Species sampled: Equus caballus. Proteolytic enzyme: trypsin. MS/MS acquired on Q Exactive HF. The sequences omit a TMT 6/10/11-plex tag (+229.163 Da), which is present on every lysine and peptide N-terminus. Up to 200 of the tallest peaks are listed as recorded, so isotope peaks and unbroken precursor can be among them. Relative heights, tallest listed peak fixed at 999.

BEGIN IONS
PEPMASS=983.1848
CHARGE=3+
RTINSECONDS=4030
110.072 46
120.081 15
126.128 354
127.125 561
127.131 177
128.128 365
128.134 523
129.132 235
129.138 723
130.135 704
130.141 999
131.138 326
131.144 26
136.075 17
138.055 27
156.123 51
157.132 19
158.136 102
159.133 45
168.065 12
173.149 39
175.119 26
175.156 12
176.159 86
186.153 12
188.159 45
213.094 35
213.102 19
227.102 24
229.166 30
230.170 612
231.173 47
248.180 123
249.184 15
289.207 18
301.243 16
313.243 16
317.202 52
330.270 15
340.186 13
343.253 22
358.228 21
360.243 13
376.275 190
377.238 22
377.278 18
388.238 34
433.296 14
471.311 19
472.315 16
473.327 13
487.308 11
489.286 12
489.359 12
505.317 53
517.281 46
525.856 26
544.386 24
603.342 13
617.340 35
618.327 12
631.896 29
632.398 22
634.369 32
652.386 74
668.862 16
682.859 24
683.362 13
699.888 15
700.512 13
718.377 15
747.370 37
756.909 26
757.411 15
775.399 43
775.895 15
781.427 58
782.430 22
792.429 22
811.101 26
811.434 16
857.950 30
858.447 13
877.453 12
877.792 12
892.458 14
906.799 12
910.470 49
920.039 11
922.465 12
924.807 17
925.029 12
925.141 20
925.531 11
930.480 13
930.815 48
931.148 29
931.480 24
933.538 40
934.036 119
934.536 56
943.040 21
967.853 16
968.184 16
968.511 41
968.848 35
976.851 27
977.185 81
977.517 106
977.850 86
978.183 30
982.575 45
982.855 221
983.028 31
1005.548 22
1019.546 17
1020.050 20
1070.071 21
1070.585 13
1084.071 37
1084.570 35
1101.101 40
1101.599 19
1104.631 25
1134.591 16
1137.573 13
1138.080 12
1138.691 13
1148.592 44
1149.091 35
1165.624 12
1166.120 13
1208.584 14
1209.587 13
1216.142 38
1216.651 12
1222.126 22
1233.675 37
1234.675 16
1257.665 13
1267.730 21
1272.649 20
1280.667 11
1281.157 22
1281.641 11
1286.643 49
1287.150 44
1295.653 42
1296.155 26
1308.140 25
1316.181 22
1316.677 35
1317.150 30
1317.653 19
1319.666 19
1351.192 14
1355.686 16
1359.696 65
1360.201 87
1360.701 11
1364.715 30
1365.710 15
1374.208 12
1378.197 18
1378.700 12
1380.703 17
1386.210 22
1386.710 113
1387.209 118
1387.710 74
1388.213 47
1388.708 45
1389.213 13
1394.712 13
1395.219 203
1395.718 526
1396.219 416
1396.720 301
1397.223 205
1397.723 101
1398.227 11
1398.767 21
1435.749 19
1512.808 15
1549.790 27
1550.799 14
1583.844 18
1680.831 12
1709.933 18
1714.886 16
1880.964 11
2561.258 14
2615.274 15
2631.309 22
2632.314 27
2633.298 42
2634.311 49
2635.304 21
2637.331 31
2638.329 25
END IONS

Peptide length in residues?
17 amino acid residues.

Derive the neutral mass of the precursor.
Evaluating 3 × (m/z − 1.00728) gives 2946.533 Da.

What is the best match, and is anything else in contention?
SAETEKEMANMKEEFEK
Est. probability: 99%
Other possibilities: none in contention

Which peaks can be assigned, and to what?
immonium F = 120.081, reporter = 126.128, reporter = 127.125, reporter = 127.131, reporter = 128.128, reporter = 128.134, reporter = 129.132, reporter = 129.138, reporter = 130.135, reporter = 130.141, reporter = 131.138, reporter = 131.144, cleaved tag = 230.170, cleaved tag isotope = 231.173, a1+ = 289.207, b1+ = 317.202, a2+ = 360.243, y1+ = 376.275, y1+ isotope = 377.278, b2+ = 388.238, y2-H2O+ = 487.308, a3+ = 489.286, y2+ = 505.317, b3+ = 517.281, b7++ = 617.340, b4+ = 618.327, y6++ = 634.369, y3+ = 652.386, b8++ = 682.859, b8++ isotope = 683.362, y7++ = 699.888, b9++ = 718.377, b5+ = 747.370, y8++ = 756.909, y8++ isotope = 757.411, b10++ = 775.399, b10++ isotope = 775.895, y4+ = 781.427, y4+ isotope = 782.430, y9++ = 792.429, y14+++ = 811.101, y14+++ isotope = 811.434, y10++ = 857.950, y10++ isotope = 858.447, y16+++ = 877.792, y5-H2O+ = 892.458, y5+ = 910.470, y11++ = 922.465, precursor-H2O+++ = 977.185, precursor-H2O+++ isotope = 977.517, precursor-H2O+++ 2nd isotope = 977.850, precursor-H2O+++ 3rd isotope = 978.183, b12++ = 1019.546, b12++ isotope = 1020.050, b13++ = 1084.071, b13++ isotope = 1084.570, y12++ = 1101.101, y12++ isotope = 1101.599, b6+ = 1104.631, b14++ = 1148.592, b14++ isotope = 1149.091, y13++ = 1165.624, y13++ isotope = 1166.120, y14++ = 1216.142, y14++ isotope = 1216.651, b15++ = 1222.126, b7+ = 1233.675, b7+ isotope = 1234.675, y6+ = 1267.730, y15++ = 1280.667, b16++ = 1286.643, b16++ isotope = 1287.150, y16++ = 1316.181, y16++ isotope = 1316.677, b8+ = 1364.715, b8+ isotope = 1365.710, y7+ = 1398.767, b9+ = 1435.749, y8+ = 1512.808, b10+ = 1549.790, b10+ isotope = 1550.799, y9+ = 1583.844, b11+ = 1680.831, y10+ = 1714.886